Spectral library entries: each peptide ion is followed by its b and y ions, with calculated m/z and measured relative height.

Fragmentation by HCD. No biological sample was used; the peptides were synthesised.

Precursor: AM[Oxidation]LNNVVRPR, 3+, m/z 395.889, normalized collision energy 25
{219.080, 8} b2
{272.172, 2} y2
{370.730, 3} y6 2+
{427.751, 21} y7 2+
{484.293, 100} y8 2+
{557.811, 13} y9 2+

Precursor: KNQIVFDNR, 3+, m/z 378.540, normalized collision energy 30
{175.119, 11} y1
{186.106, 1} b3 2+
{243.145, 7} b2
{276.132, 2} y4 2+
{289.162, 100} y2
{371.204, 30} b3
{404.189, 27} y3
{484.288, 32} b4
{551.257, 82} y4
{583.356, 4} b5
{650.326, 13} y5

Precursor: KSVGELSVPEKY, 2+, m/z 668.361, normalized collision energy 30
{182.081, 7} y1
{216.134, 10} b2
{310.176, 52} y2
{315.203, 7} b3
{372.224, 2} b4
{439.219, 7} y3
{501.267, 10} b5
{536.271, 100} y4
{577.824, 6} b11 2+
{614.351, 13} b6
{635.340, 7} y5
{701.383, 16} b7
{722.372, 7} y6
{800.451, 87} b8
{835.456, 7} y7
{897.504, 4} b9
{964.499, 2} y8
{1021.520, 16} y9
{1026.547, 36} b10
{1120.589, 11} y10
{1207.620, 16} y11

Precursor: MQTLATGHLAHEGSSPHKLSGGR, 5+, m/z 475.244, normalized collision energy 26
{260.106, 19} b2
{289.162, 2} y3
{309.190, 10} y6 2+
{361.154, 4} b3
{376.194, 17} y4
{377.720, 2} y7 2+
{426.246, 7} y8 2+
{450.229, 7} y13 3+
{469.762, 1} y9 2+
{473.908, 4} y14 3+
{474.238, 4} b4
{489.278, 32} y5
{511.602, 7} y15 3+
{513.278, 3} y10 2+
{541.789, 17} y11 2+
{545.275, 3} b5
{557.289, 36} y16 3+
{576.296, 23} y17 3+
{581.295, 3} b11 2+
{606.310, 15} y12 2+
{609.978, 37} y18 3+
{617.373, 9} y6
{628.644, 3} b18 3+
{633.658, 100} y19 3+
{645.817, 1} b12 2+
{671.352, 17} y20 3+
{674.839, 9} y13 2+
{705.035, 3} y21 3+
{710.358, 11} y14 2+
{754.432, 3} y7
{761.359, 1} b15 2+
{766.900, 6} y15 2+
{863.940, 2} y17 2+

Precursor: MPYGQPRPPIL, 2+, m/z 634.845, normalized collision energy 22
{132.102, 4} y1
{229.101, 10} b2
{245.186, 1} y2
{392.164, 16} b3
{439.292, 14} y4
{449.185, 7} b4
{512.755, 3} b9 2+
{520.798, 10} y9 2+
{569.324, 100} y10 2+
{577.244, 44} b5
{595.393, 3} y5
{692.445, 88} y6
{820.504, 10} y7
{830.398, 11} b7
{877.525, 35} y8
{1040.589, 32} y9
{1137.641, 15} y10

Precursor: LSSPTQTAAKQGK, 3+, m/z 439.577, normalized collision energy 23
{201.123, 20} b2
{466.762, 3} y9 2+
{515.288, 48} y10 2+
{531.325, 2} y5
{558.804, 100} y11 2+
{602.320, 72} y12 2+
{703.410, 3} y7
{831.468, 1} y8
{932.516, 1} y9